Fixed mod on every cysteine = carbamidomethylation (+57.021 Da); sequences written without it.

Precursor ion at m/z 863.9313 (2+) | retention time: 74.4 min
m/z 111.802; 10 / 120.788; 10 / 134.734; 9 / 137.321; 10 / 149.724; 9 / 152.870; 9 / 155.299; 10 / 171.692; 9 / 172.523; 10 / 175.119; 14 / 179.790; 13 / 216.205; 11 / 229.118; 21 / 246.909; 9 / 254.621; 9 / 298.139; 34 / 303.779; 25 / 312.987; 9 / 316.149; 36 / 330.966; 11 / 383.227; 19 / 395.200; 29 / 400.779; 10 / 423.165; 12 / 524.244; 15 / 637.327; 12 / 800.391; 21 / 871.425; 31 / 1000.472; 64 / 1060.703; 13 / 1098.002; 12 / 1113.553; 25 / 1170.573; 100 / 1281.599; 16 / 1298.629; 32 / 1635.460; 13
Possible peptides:
#1 LDSLQGIEAYLEYGR: confident, 99%
Modifications: none; Formula: C77H119N19O26; Theoretical neutral mass: 1725.8574 Da; Precursor error: -5.4 ppm; Explained intensity: 64%; Backbone bonds with an ion: 12 of 14; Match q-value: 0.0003; Observed mass: 1725.848 Da
Peak annotations:
1170.573: y10
1000.472: y8
316.149: b3
298.139: b3-H2O
1298.629: y11
871.425: y7
395.200: y3
1113.553: y9
229.118: b2
800.391: y6
1281.599: y11-NH3
524.244: y4
175.119: y1
637.327: y5

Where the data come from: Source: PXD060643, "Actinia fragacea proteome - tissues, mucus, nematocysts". Source species: Actinia fragacea. enzyme=trypsin. Acquisition details: instrument Q Exactive HF, fragmentation HCD.